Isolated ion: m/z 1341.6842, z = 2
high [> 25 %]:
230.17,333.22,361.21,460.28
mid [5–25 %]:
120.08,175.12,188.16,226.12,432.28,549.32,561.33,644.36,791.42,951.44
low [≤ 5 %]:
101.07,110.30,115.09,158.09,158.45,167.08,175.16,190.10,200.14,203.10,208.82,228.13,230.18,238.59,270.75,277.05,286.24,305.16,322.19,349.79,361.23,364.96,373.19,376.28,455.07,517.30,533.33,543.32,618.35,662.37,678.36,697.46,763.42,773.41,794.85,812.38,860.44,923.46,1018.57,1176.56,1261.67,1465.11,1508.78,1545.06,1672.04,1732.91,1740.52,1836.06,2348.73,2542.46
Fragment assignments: 175.12 = y1+ | 322.19 = y2+ | 549.32 = y4+ | 678.36 = y5+ | 1018.57 = y8+ | 361.21 = b1+ | 460.28 = b2+ | 561.33 = b3+ | 662.37 = b4+ | 791.42 = b5+ | 951.44 = b6+ | 1176.56 = b8+ | 158.09 = y1-NH3+ | 305.16 = y2-NH3+ | 543.32 = b3-H2O+ | 644.36 = b4-H2O+ | 773.41 = b5-H2O+ | 333.22 = a1+ | 432.28 = a2+ | 533.33 = a3+ | 763.42 = a5+ | 923.46 = a6+ | 200.14 = int VQ-CO | 203.10 = int TT | 226.12 = int PQ | 228.13 = int VQ | 373.19 = int PQF | 101.07 = Q immonium | 120.08 = F immonium | 230.17 = whole tag
Match: [TMT6plex]-MVTTEC[Carbamidomethyl]PQFVQNINIENLFR
Assignment confidence: 99%
Also possible: none close
Chemical formula: C115[13C]4H189N30[15N]O35S2
Precursor error: +1.1 ppm
Intensity explained: 80%
Bonds covered: 12 of 19
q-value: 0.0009
From protein: Protein S100-A8 (S100a8, P27005)
Species: Mus musculus
Measured neutral mass: 2681.354 Da
Order not fixed by the main ion series: P7-Q8, F9-N12, I13-I15, N17-L18

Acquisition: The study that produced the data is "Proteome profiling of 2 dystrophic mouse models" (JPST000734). Source species: Mus musculus. Sample conditions: strain: C57BL/6 background; material: tibialis anterior muscle; health: mixed: healthy and Duchenne muscular dystrophy models; time: 80 weeks of age; multiplexed genotypes: wild type, mdx, mdx52 (3 mice each); fraction: IEF fraction 48. Proteins were cut into peptides with trypsin. Instrument used: Q Exactive. Fragmentation used: HCD.